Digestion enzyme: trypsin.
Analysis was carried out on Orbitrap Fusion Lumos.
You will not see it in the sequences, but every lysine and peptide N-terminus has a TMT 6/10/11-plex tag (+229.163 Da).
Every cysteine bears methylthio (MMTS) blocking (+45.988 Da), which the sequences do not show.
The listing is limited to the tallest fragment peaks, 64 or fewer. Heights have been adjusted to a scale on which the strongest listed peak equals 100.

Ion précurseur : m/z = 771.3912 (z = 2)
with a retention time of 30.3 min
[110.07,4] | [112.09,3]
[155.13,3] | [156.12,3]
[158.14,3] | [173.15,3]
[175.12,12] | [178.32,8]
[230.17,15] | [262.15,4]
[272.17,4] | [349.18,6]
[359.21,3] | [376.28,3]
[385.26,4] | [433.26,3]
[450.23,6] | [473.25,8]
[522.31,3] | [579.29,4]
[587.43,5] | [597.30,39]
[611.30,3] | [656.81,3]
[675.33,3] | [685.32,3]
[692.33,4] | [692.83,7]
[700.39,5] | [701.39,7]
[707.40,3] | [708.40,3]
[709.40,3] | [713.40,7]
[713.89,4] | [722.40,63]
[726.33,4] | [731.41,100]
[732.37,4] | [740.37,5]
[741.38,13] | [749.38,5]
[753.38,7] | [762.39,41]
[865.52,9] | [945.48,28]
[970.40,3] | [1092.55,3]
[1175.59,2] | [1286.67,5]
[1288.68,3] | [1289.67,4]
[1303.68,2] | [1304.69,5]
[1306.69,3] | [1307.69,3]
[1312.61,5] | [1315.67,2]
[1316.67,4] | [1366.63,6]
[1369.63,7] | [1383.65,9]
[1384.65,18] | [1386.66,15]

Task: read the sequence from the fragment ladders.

The 2+ precursor at m/z 771.3912 corresponds to a neutral mass of 1540.768 Da.

y ions, from the C-terminus, starting at water plus a proton (19.018):
y1 175.12: +156.10 = R
y2 262.15: +87.03 = S
y3 349.18: +87.03 = S
y4 450.23: +101.05 = T
y5 597.30: +147.07 = F
From: last y ion; to: whole peptide (MH+); difference: 944.48 = an unassigned stretch

The b ladder begins at 1.007 (a proton) and is read from the N-terminus:
b1 587.43: +586.42 = K(+229.16) with the terminal +229.16
b ion 945.48: +358.05 = an unassigned stretch
b ion 1092.55: +147.07 = F

Reading, N- to C-terminus: K(358.05 Da)FTSSR (unresolved stretches are given as masses).

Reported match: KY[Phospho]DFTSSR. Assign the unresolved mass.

358.05 = Y[Phospho]D (calculated 358.057)
Total: 1540.769 Da calculated, 1540.768 Da from the precursor.

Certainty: 99%
What each peak is: 722.40 = precursor-98^2, 762.39 = precursor-18^2, 597.30 = y5, 945.48 = b3, 230.17 = tag ion, 175.12 = y1, 349.18 = y3, 450.23 = y4, 587.43 = b1, 579.29 = y5-18, 262.15 = y2, 1092.55 = b4, 112.09 = R-17 immonium, 675.33 = b7-18^2, 1175.59 = b5-18